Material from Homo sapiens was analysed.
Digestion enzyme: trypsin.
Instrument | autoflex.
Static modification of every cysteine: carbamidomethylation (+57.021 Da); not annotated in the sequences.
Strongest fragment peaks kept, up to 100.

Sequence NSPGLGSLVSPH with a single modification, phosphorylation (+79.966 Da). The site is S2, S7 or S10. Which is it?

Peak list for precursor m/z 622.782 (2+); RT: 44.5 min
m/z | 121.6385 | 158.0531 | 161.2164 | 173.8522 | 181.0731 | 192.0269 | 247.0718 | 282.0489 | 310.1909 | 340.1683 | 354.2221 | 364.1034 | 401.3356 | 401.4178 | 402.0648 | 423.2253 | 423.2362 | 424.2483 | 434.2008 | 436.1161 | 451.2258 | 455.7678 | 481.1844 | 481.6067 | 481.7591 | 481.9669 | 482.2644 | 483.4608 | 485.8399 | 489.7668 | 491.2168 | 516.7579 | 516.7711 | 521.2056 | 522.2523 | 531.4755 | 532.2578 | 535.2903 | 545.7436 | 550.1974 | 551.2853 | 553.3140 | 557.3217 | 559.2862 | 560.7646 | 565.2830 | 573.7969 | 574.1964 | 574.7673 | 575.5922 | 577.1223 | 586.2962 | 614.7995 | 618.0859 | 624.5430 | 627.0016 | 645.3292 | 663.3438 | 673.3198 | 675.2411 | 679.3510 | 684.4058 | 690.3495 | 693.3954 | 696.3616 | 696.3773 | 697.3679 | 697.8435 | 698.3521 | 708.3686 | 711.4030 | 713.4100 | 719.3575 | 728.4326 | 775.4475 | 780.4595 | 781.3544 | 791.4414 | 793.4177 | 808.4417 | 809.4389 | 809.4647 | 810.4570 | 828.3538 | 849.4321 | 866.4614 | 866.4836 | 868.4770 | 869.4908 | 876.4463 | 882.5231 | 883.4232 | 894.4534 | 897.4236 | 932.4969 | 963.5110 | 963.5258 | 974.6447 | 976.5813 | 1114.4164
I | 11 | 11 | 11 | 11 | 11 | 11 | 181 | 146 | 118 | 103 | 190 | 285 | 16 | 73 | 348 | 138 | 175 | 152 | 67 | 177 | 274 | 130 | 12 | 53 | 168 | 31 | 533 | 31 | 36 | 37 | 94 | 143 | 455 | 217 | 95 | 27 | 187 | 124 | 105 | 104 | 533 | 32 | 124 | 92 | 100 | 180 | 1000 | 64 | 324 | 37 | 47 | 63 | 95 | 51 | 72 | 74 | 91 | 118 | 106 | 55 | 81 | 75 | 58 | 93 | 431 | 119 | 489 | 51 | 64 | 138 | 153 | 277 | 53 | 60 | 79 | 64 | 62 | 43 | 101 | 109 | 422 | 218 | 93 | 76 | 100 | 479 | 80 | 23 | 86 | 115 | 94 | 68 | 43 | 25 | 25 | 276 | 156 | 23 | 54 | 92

Assigned site S2: NS(+79.97)PGLGSLVSPH. What is seen for y10++ at 482.2644, y7+ at 696.3616 and y8+ at 809.4389 fits S2 and does not fit S7. What is seen for y10++ at 482.2644, y7+ at 696.3616 and y8+ at 809.4389 fits S2 and does not fit S10.

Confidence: high, 99%
Fragment matches: 573.7969 -> precursor-H3PO4++; 482.2644 -> y10++; 516.7711 -> y11-H3PO4++; 696.3616 -> y7+; 809.4389 -> y8+; 451.2258 -> b5-H3PO4+; 436.1161 -> b4+; 963.5258 -> y10+; 282.0489 -> b2+; 708.3686 -> b8-H3PO4+; 340.1683 -> y3+; 866.4836 -> y9+; 675.2411 -> b7-H2O+; 791.4414 -> y8-H2O+; 894.4534 -> b10-H3PO4+